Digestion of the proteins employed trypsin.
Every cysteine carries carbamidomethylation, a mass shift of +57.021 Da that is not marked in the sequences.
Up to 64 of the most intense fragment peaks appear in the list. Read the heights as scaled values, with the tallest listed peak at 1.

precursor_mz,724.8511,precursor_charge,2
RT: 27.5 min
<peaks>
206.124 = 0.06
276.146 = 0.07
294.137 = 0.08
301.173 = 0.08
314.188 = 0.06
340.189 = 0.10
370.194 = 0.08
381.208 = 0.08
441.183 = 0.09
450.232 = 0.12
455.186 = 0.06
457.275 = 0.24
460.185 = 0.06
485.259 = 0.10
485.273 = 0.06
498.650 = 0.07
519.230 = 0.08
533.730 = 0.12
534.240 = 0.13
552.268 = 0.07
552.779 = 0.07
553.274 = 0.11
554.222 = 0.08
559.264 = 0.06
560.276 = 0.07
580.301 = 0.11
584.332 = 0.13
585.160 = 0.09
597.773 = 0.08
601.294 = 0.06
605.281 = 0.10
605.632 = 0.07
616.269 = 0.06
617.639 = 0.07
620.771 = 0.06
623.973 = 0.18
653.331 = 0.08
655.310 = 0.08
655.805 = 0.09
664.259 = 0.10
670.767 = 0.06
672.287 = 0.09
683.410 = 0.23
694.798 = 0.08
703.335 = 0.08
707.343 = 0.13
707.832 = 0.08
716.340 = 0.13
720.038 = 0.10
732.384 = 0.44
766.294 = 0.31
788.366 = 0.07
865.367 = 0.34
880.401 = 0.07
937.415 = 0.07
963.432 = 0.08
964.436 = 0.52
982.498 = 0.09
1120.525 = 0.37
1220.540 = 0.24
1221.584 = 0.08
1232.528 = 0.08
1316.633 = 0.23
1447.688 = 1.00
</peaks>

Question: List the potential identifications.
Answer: NLTGVVVCSCSPR 99%

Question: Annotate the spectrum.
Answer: 519.230 -> y4; 766.294 -> y6; 865.367 -> y7; 964.436 -> y8; 1120.525 -> y10; 1221.584 -> y11; 485.273 -> b5; 683.410 -> b7; 457.275 -> a5; 716.340 -> parent-17^2+

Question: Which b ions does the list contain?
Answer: b5 and b7.

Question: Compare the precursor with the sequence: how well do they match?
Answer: Error in ppm: -2.4 (calculated m/z 724.8529).

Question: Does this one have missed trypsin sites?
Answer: There are none.

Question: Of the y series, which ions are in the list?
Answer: y4, y6, y7, y8, y10 and y11.